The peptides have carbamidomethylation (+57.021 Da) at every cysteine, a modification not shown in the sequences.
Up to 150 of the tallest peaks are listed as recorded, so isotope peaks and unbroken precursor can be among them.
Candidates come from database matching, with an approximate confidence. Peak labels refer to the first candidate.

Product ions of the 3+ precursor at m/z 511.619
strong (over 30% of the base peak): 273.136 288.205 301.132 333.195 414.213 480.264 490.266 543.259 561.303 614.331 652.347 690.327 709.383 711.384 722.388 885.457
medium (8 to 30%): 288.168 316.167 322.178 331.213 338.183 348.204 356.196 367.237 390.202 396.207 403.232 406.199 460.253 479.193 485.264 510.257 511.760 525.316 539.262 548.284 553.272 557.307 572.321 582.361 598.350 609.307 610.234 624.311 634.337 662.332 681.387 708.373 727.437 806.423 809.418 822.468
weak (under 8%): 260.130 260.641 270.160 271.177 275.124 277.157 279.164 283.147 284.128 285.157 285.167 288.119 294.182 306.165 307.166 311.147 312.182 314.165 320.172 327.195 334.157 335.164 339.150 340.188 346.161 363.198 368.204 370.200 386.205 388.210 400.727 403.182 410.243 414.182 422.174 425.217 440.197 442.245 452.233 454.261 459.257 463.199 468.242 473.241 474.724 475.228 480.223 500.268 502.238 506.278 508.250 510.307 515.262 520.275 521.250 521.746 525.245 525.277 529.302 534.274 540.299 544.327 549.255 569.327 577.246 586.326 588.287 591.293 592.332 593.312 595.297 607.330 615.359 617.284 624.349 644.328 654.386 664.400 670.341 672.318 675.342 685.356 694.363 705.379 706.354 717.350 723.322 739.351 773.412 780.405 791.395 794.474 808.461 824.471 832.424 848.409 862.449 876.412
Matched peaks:
- 331.21: y3
- 460.25: y4
- 557.31: y5
- 614.33: y6
- 711.38: y7
- 356.20: y7(2+)
- 824.47: y8
- 322.18: b3
- 572.32: b5
- 709.38: b6
- 822.47: b7
- 442.25: y4-H2O
- 694.36: y7-NH3
- 480.26: b9-NH3(2+)
- 593.31: b11-NH3(2+)
- 294.18: a3
- 544.33: a5
- 681.39: a6
- 794.47: a7
Candidate: [Gln->pyro-Glu]-QLPIHHIPGPEGVR, 99%
Modifications: cyclisation to pyroglutamate on the N-terminus
Elemental formula: C70H109N21O18
Explained intensity: 18%
Backbone bonds with an ion: 8 of 13
Protein: NAD-dependent epimerase/dehydratase domain-containing protein (LOC123399930, A0A8I7BEY5)
Precursor neutral mass: 1531.835 Da
Residues the ladder does not order: Q1-P3, I4-H5, G12-R14
Probably co-isolated: HYIEFWK, charge 2, m/z 511.76; its peaks: b2 301.13, y2 333.20, b4 543.26, y4 609.31, b5 690.33, y5 722.39, b6 876.41, y6 885.46

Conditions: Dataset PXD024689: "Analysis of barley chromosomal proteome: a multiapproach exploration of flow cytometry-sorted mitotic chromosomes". The sample was prepared from Hordeum vulgare. The sample: strain: Morex. Enzymatic digestion was performed using trypsin. Measured on maXis.